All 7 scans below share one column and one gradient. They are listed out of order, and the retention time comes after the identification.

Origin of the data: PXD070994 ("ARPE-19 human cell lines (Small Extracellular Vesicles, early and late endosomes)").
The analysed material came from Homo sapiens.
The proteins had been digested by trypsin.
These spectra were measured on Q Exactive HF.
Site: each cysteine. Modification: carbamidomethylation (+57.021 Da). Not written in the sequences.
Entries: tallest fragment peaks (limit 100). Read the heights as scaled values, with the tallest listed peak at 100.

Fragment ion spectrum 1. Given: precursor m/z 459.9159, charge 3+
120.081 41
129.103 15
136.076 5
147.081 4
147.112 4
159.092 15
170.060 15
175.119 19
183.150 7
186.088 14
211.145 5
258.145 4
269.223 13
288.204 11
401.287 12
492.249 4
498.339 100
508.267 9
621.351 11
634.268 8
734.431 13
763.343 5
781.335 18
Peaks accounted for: 175.119 -> y(1), 288.204 -> y(2), 401.287 -> y(3), 498.339 -> y(4), 258.145 -> b(2), 634.268 -> b(6), 781.335 -> b(7), 183.150 -> internal PL-CO, 211.145 -> internal PL, 120.081 -> immonium F
Best hit: KESSDSFVPLLR, probability 99%
RT (min): 76.9

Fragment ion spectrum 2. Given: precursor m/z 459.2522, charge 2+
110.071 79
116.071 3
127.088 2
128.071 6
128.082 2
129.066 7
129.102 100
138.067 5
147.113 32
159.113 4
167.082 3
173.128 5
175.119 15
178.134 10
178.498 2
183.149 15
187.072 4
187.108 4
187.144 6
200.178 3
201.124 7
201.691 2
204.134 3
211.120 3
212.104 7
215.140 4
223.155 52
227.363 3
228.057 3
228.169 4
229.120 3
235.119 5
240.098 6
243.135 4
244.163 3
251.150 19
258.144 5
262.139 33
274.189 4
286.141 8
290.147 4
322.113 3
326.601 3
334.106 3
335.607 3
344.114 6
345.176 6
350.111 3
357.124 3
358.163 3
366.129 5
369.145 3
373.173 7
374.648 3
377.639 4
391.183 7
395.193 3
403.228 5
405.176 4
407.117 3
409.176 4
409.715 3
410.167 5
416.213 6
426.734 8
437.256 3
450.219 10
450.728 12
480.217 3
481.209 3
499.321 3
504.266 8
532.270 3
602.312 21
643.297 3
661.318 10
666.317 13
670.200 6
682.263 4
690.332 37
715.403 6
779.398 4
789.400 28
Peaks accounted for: 147.113 -> y(1), 262.139 -> y(2), 391.183 -> y(3), 504.266 -> y(4), 690.332 -> y(6), 789.400 -> y(7), 228.169 -> b(2), 129.102 -> y(1)-H2O, 373.173 -> y(3)-H2O, 200.178 -> a(2), 286.141 -> internal VGE, 358.163 -> internal IED
Best hit: KVGEIEDK, probability 99%
RT (min): 18.2

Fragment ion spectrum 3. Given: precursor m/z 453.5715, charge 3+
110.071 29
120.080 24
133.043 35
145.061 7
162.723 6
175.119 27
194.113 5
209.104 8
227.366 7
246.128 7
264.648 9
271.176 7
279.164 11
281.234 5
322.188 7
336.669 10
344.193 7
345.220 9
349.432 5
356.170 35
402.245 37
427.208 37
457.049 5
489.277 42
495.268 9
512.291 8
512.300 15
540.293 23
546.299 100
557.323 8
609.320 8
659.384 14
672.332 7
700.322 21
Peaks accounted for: 175.119 -> y(1), 345.220 -> y(3), 402.245 -> y(4), 489.277 -> y(5), 546.299 -> y(6), 659.384 -> y(7), 356.170 -> b(3), 427.208 -> b(4), 540.293 -> b(5), 700.322 -> b(6), 271.176 -> y(2)-NH3, 264.648 -> y(6)-H2O++, 512.300 -> a(5), 672.332 -> a(6), 145.061 -> internal GS, 209.104 -> internal HA, 322.188 -> internal HAL, 110.071 -> immonium H, 120.080 -> immonium F, 133.043 -> immonium C(cam)
Best hit: AFHALCLGSGGLR, probability 99%
RT (min): 76.6

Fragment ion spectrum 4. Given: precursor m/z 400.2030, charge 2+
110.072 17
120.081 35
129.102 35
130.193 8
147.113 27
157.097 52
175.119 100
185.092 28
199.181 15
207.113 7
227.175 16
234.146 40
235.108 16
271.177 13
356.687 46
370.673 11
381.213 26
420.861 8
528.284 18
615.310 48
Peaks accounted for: 147.113 -> y(1), 234.146 -> y(2), 381.213 -> y(3), 528.284 -> y(4), 615.310 -> y(5), 356.687 -> y(6)++, 185.092 -> b(2), 129.102 -> y(1)-H2O, 157.097 -> a(2), 207.113 -> internal SF-CO, 235.108 -> internal SF, 120.081 -> immonium F
Best hit: SPSFFSK, probability 99%
RT (min): 35.7

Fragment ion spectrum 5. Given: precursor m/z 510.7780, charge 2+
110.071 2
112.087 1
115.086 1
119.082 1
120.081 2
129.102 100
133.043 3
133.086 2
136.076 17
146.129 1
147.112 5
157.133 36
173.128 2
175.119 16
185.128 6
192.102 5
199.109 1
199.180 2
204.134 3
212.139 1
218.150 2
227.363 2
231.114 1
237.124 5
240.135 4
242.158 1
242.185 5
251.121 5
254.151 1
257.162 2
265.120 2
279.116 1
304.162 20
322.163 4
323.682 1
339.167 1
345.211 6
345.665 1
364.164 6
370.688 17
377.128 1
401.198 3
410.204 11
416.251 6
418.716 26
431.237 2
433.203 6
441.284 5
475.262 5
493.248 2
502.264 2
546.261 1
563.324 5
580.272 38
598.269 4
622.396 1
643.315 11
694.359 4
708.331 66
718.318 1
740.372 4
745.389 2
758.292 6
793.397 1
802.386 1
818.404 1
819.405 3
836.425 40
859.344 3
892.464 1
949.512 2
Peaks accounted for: 175.119 -> y(1), 304.162 -> y(2), 433.203 -> y(3), 580.272 -> y(4), 708.331 -> y(5), 836.425 -> y(6), 418.716 -> y(6)++, 949.512 -> y(7), 475.262 -> y(7)++, 185.128 -> b(2), 441.284 -> b(4), 345.665 -> y(5)-H2O++, 819.405 -> y(6)-NH3, 410.204 -> y(6)-NH3++, 212.139 -> b(4)-H2O++, 157.133 -> a(2), 502.264 -> precursor-NH3++, 242.185 -> internal LK, 257.162 -> internal KQ, 112.087 -> immonium R-NH3, 120.081 -> immonium F
Best hit: ALKQFEER, probability 99%
Another precursor seems to contribute: YTCSFCGK, 2+, precursor 511.71. Ions: 147.112 -> y(1), 204.134 -> y(2), 265.120 -> b(2), 364.164 -> y(3), 598.269 -> y(5), 758.292 -> y(6), 859.344 -> y(7)
RT (min): 23.7

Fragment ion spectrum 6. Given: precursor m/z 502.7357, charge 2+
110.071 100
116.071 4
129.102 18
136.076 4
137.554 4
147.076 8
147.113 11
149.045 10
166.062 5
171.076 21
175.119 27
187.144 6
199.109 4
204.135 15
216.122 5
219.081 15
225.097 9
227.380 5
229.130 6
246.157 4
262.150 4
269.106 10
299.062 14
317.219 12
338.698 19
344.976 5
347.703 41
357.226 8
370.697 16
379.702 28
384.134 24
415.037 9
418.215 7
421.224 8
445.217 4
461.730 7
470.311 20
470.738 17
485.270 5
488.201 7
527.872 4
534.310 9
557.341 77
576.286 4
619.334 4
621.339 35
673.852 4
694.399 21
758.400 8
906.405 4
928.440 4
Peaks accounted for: 175.119 -> y(1), 421.224 -> y(3), 534.310 -> y(4), 621.339 -> y(5), 758.400 -> y(6), 379.702 -> y(6)++, 445.217 -> y(7)++, 384.134 -> b(3), 357.226 -> y(3)-CH4SO, 470.311 -> y(4)-CH4SO, 557.341 -> y(5)-CH4SO, 694.399 -> y(6)-CH4SO, 347.703 -> y(6)-CH4SO++, 370.697 -> y(6)-H2O++, 219.081 -> a(2), 470.738 -> precursor-CH4SO++, 110.071 -> immonium H
Best hit: DMHSLVM(+15.99)R, probability 99%
RT (min): 26.1

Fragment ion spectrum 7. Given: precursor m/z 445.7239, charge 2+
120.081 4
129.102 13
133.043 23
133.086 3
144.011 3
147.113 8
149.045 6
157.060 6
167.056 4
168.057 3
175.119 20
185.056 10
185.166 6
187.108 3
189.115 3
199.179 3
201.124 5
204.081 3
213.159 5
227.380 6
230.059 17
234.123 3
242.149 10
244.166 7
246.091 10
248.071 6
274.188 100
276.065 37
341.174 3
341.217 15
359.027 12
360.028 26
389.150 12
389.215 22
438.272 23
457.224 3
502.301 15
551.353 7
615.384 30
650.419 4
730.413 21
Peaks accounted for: 175.119 -> y(1), 274.188 -> y(2), 389.215 -> y(3), 502.301 -> y(4), 615.384 -> y(5), 730.413 -> y(6), 276.065 -> b(2), 389.150 -> b(3), 133.043 -> a(1), 248.071 -> a(2)
Best hit: CDLIDVR, probability 99%
Another precursor seems to contribute: AGLVLPPPK, 2+, precursor 446.29. Ions: 147.113 -> y(1), 242.149 -> b(3), 244.166 -> y(2), 341.217 -> b(4), 438.272 -> y(4), 551.353 -> b(6)
RT (min): 35.8